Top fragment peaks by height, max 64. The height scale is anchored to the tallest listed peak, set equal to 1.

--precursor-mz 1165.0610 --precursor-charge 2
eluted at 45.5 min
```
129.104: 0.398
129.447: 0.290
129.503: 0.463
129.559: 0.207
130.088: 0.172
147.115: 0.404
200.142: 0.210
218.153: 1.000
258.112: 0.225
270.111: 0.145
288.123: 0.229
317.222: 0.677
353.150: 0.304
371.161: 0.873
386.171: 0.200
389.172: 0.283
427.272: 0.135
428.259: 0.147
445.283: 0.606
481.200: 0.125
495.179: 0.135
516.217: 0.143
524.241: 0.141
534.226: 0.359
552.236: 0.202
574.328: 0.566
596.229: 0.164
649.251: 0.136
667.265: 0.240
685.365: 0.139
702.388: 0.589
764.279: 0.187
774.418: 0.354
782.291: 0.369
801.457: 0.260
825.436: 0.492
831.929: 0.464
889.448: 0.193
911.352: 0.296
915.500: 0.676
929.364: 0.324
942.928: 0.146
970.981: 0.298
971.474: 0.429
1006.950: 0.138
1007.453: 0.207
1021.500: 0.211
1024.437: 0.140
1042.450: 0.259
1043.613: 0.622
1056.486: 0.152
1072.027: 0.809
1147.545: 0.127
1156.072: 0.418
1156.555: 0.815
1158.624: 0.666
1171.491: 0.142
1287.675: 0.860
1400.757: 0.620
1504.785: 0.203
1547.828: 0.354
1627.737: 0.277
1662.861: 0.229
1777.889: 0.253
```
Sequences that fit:
1. ADTTYDDFLEDKNVQEQVAK [confident]
Error: +13.6 ppm
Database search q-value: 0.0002
From protein: ATP-binding cassette domain-containing protein (RAK27_02555, A0AAW9JV58)
Protein positions: 519-538
Taxon: Carnobacterium maltaromaticum
Observed mass: 2328.107 Da
Residues whose order the peaks leave open: A1-D2, D11-K12
Peak identities: 129.104 y1-H2O | 130.088 y1-NH3 | 147.115 y1 | 200.142 y2-H2O | 218.153 y2 | 258.112 internal-QE | 270.111 b3-H2O | 288.123 b3 | 317.222 y3 | 371.161 b4-H2O | 386.171 internal-QEQ | 389.172 b4 | 427.272 y4-H2O | 428.259 y4-NH3 | 445.283 y4 | 481.200 internal-DTTY | 495.179 internal-TYDD | 524.241 a5 | 534.226 b5-H2O | 552.236 b5 | 574.328 y5 | 649.251 b6-H2O | 667.265 b6 | 685.365 y6-NH3 | 702.388 y6 | 764.279 b7-H2O | 774.418 y13^2 | 782.291 b7 | 801.457 y7 | 831.929 y14^2 | 889.448 y15^2 | 911.352 b8-H2O | 915.500 y8 | 929.364 b8 | 942.928 b16^2 | 970.981 y16^2 | 971.474 y16^2+i | 1006.950 b17^2 | 1007.453 b17^2+i | 1021.500 y17^2 | 1024.437 b9-H2O | 1042.450 b9 | 1056.486 b18^2 | 1072.027 y18^2 | 1156.555 p-NH3^2 | 1158.624 y10 | 1171.491 b10 | 1287.675 y11 | 1400.757 y12 | 1547.828 y13 | 1627.737 b14 | 1662.861 y14 | 1777.889 y15

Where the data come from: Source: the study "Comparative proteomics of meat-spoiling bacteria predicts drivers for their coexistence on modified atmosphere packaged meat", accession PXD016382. Sample details: material: bacterial cells; medium: meat simulation medium; time: exponential growth phase. The protease used was trypsin. The peptide ions were fragmented by HCD; the mass spectrometer was Q Exactive HF-X.